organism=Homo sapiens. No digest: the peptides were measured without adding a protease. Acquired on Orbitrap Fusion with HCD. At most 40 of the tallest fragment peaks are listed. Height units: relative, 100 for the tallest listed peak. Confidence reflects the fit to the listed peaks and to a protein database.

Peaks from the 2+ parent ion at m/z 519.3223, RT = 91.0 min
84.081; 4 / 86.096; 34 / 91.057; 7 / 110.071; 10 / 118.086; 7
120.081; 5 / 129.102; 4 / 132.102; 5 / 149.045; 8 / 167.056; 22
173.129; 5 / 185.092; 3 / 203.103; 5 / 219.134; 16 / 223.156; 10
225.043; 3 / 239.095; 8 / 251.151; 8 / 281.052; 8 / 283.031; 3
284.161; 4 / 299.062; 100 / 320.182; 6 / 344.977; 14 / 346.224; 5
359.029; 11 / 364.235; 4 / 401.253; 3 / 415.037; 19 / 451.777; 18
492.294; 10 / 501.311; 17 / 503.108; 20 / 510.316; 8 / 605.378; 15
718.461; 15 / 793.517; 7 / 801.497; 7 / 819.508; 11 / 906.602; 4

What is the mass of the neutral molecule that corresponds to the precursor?
Multiplying (m/z − 1.00728) by 2 gives a neutral mass of 1036.630 Da.

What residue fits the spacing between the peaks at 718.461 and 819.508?
With a residue mass of 101.048, threonine (T) matches the gap of 101.047.

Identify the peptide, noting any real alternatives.
HILQLLTTV [almost certain]

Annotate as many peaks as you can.
L/I immonium at 86.096, H immonium at 110.071, y1 at 118.086, y2 at 219.134, a2 at 223.156, b2 at 251.151, y3 at 320.182, b3-H2O at 346.224, b3 at 364.235, b7-H2O^2+ at 401.253, b8-H2O^2+ at 451.777, b4 at 492.294, prec-H2O^2+ at 510.316, b5 at 605.378, b6 at 718.461, b7-H2O at 801.497, b7 at 819.508

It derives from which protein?
Protein SAAL1 (SAAL1, Q96ER3), residues 269 to 277.

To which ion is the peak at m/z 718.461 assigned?
It is b6 at m/z 718.461: the first 6 residues (HILQLL), charge 1+.

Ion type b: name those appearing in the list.
b2, b3, b4, b5, b6 and b7.